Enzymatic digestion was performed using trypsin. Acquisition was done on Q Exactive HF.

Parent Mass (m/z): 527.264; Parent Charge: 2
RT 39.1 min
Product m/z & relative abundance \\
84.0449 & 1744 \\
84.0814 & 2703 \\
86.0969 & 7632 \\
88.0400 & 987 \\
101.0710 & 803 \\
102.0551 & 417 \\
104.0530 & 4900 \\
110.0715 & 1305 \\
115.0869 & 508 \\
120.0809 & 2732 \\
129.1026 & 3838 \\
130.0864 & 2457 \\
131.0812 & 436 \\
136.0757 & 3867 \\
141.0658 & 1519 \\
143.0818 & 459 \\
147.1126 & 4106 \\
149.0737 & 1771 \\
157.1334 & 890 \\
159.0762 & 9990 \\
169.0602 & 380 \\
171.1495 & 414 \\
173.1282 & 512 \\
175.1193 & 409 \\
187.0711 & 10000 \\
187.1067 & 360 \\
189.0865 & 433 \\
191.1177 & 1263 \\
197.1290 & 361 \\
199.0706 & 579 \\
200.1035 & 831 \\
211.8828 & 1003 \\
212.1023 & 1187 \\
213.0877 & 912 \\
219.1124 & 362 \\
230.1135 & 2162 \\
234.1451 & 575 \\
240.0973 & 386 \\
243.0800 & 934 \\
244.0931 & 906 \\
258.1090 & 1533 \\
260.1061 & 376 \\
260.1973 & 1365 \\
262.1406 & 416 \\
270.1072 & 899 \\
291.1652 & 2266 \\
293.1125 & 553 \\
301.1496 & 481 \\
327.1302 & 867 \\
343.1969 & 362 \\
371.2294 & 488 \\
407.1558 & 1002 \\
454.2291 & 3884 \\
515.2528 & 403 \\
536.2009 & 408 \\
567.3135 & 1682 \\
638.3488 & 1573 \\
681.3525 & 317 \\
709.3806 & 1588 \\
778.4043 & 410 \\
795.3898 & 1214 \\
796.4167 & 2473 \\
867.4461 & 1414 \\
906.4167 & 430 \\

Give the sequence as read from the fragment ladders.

The precursor ion at m/z 527.264 carries charge 2+, so its neutral mass is 1052.513 Da.

y ions, from the C-terminus, starting at water plus a proton (19.018):
y1 147.1126: +128.0948 = K
y2 234.1451: +87.0325 = S
y3 291.1652: +57.0201 = G
y4 454.2291: +163.0639 = Y
y5 567.3135: +113.0844 = L/I
y6 638.3488: +71.0353 = A
y7 709.3806: +71.0318 = A
y8 796.4167: +87.0361 = S
y9 867.4461: +71.0294 = A
Final y -> MH+: 186.07 = a gap (could be W, or A + D, or E + G, in either order)

We read the b series from the N-terminus, starting from a proton (1.007):
b? 187.0711: +186.0638 = a gap (could be W, or A + D, or E + G, in either order)
b? 258.1090: +71.0379 = A

Reading, N- to C-terminus: [gap 186.0638]ASAALYGSK (unresolved stretches are given as masses). Each L may be isoleucine.

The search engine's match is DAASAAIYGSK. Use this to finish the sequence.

DA weighs 186.064, for the gap of 186.0638.
The whole peptide comes to 1052.514 Da, against 1052.513 measured.

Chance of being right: 99%
Labelled peaks:
84.0814,K-NH3 immonium
86.0969,L/I immonium
88.0400,a1
115.0869,int(AA-CO)
129.1026,y1-H2O
130.0864,y1-NH3
136.0757,Y immonium
143.0818,int(AA)
147.1126,y1
159.0762,a2
169.0602,b2-H2O
187.0711,b2
230.1135,a3
234.1451,y2
240.0973,b3-H2O
258.1090,b3
291.1652,y3
301.1496,int(AASA)
327.1302,b4-H2O
343.1969,int(SAAI)
454.2291,y4
567.3135,y5
638.3488,y6
709.3806,y7
778.4043,y8-H2O
796.4167,y8
867.4461,y9